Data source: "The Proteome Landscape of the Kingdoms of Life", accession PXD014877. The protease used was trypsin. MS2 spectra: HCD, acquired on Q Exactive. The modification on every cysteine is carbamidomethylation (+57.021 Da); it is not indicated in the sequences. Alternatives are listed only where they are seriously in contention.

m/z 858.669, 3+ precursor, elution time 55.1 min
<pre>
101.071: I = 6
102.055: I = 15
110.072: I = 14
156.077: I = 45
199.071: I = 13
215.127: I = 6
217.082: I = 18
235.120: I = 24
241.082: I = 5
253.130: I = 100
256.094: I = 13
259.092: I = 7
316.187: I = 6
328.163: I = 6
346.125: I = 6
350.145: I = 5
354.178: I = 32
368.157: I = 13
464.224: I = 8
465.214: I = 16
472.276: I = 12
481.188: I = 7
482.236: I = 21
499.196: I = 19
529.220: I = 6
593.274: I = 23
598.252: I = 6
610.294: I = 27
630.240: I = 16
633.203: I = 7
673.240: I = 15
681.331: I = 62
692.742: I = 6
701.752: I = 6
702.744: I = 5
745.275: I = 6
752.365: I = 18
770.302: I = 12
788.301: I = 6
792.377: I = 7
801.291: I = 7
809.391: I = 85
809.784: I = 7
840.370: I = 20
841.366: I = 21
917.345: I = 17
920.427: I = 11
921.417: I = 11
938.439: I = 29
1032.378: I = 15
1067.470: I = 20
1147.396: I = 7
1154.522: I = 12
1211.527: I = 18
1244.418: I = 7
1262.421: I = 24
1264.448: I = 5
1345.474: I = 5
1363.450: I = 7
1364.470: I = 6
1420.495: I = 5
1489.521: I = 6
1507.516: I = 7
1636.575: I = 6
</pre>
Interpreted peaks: y1 at 156.077; y2 at 253.130; y3 at 354.178; y4 at 482.236; y5 at 610.294; y6 at 681.331; y7 at 752.365; y8 at 809.391; y9 at 938.439; y10 at 1067.470; y11 at 1154.522; y12 at 1211.527; b3 at 368.157; b4 at 499.196; b5 at 630.240; b7 at 788.301; b8 at 917.345; b9 at 1032.378; b10 at 1147.396; b11 at 1262.421; b13 at 1420.495; b14 at 1507.516; b15 at 1636.575; y2-H2O at 235.120; y4-H2O at 464.224; y4-NH3 at 465.214; y5-NH3 at 593.274; y9-H2O at 920.427; y9-NH3 at 921.417; b3-H2O at 350.145; b4-H2O at 481.188; b7-H2O at 770.302; b11-H2O at 1244.418; b12-H2O at 1345.474; b12-H2O++ at 673.240; b13-H2O++ at 701.752; b14-H2O at 1489.521; b14-H2O++ at 745.275; b15-H2O++ at 809.784; a1 at 102.055; internal-DT-H2O at 199.071; internal-DT at 217.082; internal-EE-H2O at 241.082; internal-EE at 259.092; internal-AQQ at 328.163; internal-TED at 346.125; immonium Q at 101.071; immonium H at 110.072
Top candidate: ETHMMGTEDDDTGSEEGAAQQTPH, probability 0.99
PTMs: none | Monoisotopic mass: 2572.9918 Da | Share of listed intensity explained: 86% | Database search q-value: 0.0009 | Measured neutral mass: 2572.985 Da